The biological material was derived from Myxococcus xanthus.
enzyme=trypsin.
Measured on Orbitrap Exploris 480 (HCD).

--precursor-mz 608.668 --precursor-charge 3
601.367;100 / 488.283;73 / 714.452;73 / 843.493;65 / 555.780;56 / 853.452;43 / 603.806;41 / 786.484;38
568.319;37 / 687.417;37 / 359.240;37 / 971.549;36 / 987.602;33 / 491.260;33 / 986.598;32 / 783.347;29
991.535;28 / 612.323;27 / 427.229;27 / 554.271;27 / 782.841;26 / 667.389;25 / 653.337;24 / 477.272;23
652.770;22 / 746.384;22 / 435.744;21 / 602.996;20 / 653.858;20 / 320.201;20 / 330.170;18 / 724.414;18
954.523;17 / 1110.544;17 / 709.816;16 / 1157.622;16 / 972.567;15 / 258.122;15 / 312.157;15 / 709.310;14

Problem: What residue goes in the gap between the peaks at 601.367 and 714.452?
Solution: A difference of 113.085 is observed; it matches leucine or isoleucine (L/I), residue mass 113.084.

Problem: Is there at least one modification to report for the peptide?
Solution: No, there is none to report.

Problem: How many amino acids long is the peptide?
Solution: 16 amino acid residues.

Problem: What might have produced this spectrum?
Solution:
1) RKPADVGEQELLEALR (confidence 99%)

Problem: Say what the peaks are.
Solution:
y3 359.24
b8^2 427.23
y8-18^2 477.27
y4 488.28
b9^2 491.26
b10^2 555.78
b5 568.32
y5 601.37
precursor-17^3 603.00
b11-17^2 603.81
b11^2 612.32
b6 667.39
y6 714.45
b7 724.41
y7 843.49
b8 853.45
y8-17 954.52
y8 971.55
b10 1110.54
y10 1157.62

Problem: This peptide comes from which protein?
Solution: Mutant NtrC-like activator (Q6VMS9), residues 468 to 483 (shared; other genes: 2).

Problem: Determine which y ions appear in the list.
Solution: y3, y4, y5, y6, y7, y8 and y10.

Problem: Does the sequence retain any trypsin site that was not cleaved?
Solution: 1 missed, following R1.